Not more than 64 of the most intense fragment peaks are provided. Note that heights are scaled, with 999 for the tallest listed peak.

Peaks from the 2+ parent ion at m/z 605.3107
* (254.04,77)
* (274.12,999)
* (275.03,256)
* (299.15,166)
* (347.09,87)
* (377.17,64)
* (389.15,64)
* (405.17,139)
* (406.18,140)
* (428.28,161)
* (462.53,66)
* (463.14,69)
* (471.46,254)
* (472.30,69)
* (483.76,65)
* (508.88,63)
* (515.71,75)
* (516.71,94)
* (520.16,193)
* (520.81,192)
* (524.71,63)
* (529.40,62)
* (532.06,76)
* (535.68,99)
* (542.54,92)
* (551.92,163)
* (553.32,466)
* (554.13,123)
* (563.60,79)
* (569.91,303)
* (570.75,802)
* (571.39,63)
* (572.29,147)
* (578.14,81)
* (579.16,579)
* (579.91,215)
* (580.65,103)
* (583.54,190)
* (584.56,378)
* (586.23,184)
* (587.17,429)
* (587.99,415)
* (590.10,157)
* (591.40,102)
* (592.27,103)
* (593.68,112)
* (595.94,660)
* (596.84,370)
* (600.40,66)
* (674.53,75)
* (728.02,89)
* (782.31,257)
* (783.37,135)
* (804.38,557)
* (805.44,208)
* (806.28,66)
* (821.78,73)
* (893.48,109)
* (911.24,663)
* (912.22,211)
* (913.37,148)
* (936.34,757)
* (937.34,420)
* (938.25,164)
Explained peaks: [(274.12, "y2+"), (299.15, "b2+"), (389.15, "y3+"), (428.28, "b3+"), (520.16, "y8++"), (529.40, "b4+"), (595.94, "parent-H2O++"), (782.31, "y6+"), (783.37, "y6+ iso1"), (911.24, "y7+"), (912.22, "y7+ iso1"), (936.34, "b7+"), (937.34, "b7+ iso1")]
Sequence: [+57.0215]-LKETEYDVR (leaning)

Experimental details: The sample: material: liver. The sample was digested using trypsin. Tandem mass spectra were obtained by CID. Low-resolution MS/MS; allow 0.5 m/z on fragment masses.